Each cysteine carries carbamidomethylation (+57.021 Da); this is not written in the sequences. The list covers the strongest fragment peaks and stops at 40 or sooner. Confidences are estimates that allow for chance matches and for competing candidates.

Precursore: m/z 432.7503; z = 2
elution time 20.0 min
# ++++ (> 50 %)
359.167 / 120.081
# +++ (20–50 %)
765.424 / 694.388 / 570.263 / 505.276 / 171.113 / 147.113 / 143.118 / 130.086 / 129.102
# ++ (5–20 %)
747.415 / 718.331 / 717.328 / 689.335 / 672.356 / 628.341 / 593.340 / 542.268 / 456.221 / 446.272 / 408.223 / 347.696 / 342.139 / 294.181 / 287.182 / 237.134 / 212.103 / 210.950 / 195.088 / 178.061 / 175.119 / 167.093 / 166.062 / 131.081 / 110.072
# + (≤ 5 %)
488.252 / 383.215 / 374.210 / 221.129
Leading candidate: VATFNGKK, 99%
Modifications: none | Precursor mass error: -0.5 ppm | Protein match: Organic anion transporter 3 (Slc22a8, O88909) | Protein positions: 279-286 | Species: Mus musculus
What each peak is: 120.081: imm F, 129.102: y1-H2O, 130.086: y1-NH3, 143.118: a2, 147.113: y1, 171.113: b2, 347.696: y6^2, 374.210: y7-H2O^2, 383.215: y7^2, 446.272: y4, 593.340: y5, 694.388: y6, 747.415: y7-H2O, 765.424: y7
Probably co-isolated: RSDPNFK, 2+, precursor 432.22. Ions: 294.181: y2, 359.167: b3, 408.223: y3, 456.221: b4, 505.276: y4, 570.263: b5, 717.328: b6

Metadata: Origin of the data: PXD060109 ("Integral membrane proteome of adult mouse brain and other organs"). The biological material was derived from Mus musculus. Conditions of this sample: genotype: wild type; material: kidney; extract: integral membrane fraction (carbonate-extracted); time: adult. Protein digestion was performed with trypsin.